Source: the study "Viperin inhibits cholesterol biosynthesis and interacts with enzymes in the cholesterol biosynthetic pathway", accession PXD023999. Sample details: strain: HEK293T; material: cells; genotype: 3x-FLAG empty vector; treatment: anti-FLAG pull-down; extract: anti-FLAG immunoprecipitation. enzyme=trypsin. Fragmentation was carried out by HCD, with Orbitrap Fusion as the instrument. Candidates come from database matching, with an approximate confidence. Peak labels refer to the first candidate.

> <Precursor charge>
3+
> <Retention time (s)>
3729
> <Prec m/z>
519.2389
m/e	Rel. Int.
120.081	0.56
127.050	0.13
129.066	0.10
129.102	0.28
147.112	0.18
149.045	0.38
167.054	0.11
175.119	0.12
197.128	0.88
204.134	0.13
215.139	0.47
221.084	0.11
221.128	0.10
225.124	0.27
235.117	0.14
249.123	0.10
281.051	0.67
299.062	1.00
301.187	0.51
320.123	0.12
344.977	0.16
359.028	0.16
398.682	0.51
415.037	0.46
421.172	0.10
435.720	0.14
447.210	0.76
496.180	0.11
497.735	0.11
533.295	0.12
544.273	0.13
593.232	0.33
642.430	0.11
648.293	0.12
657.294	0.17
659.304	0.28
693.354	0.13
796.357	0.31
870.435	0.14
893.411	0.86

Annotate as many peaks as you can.
y1 +K = 147.112, y2 +G = 204.134, y3 +P = 301.187, y5 +NE = 544.273, y6 +D = 659.304, y7 +H = 796.357, y7(2+) = 398.682, y8 +P = 893.411, y8(2+) = 447.210, y9(2+) +T = 497.735, y12(2+) +GDF = 657.294, y1-H2O = 129.102, y12-H2O(2+) = 648.293, b2-H2O = 225.124, a2 = 215.139, FT-CO internal = 221.128, PH internal = 235.117, FT internal = 249.123, GDF internal = 320.123, GDFT internal = 421.172, HDNE internal = 496.180, PHDNE internal = 593.232, imm(F) = 120.081

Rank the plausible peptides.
{"ELGDFTPHDNEPGK": 0.99}

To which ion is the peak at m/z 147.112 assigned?
The peak at m/z 147.112 is assigned to y1, which represents the last residue (K), charge 1+.

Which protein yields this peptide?
PAX3- and PAX7-binding protein 1 (PAXBP1, Q9Y5B6), residues 237 to 250.

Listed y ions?
y1, y2, y3, y5, y6, y7, y8, y9 and y12.